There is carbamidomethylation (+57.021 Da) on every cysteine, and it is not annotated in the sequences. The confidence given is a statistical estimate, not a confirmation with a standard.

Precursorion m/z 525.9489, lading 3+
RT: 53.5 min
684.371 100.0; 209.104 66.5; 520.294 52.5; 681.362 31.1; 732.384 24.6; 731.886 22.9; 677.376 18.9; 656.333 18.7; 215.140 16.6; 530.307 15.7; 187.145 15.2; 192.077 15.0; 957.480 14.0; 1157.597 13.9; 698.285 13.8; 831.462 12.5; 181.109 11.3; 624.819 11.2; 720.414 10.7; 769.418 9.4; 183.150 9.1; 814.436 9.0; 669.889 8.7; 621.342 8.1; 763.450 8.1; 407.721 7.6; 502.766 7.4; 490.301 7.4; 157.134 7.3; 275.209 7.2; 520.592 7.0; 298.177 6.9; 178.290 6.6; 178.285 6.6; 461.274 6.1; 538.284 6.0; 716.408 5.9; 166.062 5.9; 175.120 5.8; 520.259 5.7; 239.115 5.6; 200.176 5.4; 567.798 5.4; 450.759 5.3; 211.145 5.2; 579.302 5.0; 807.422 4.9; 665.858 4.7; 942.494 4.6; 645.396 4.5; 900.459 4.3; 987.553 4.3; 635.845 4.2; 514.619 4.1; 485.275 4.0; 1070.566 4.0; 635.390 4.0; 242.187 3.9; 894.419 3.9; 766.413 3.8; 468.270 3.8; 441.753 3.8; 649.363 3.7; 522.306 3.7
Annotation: [(175.12, "y1 +R"), (468.27, "y4 +HGV"), (656.33, "y6 +GM"), (769.42, "y7 +L"), (900.46, "y8 +M"), (957.48, "y9 +G"), (1070.57, "y10 +L"), (1157.60, "y11 +S"), (579.30, "y11(2+)"), (635.85, "y12(2+) +L"), (684.37, "y13(2+) +P"), (209.10, "b2 +AH"), (807.42, "b8"), (181.11, "a2"), (298.18, "int PLS")]
Best hit: AHPLSLGMLGMHGVR (prob. 99%)
Mods: none
Calculated monoisotopic mass: 1574.8174 Da
Intensity explained: 37%
Species: Escherichia coli
Precursor neutral mass: 1574.825 Da
Order taken from the database: A1-H2, G10-M11, H12-V14
Likely co-fragmented peptide: HTGLLLQHFGINAR, 3+, precursor 526.30. Ions: b2 239.12, b5 522.31, y5 530.31, b6 635.39, y6 677.38, b7 763.45, y7 814.44, y8 942.49

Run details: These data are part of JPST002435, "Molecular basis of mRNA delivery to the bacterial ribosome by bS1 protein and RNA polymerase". The sample was sourced from Escherichia coli. Sample details: fraction: peptide SEC fraction 10. The enzyme used for digestion was trypsin. Acquired on Orbitrap Fusion Lumos with HCD.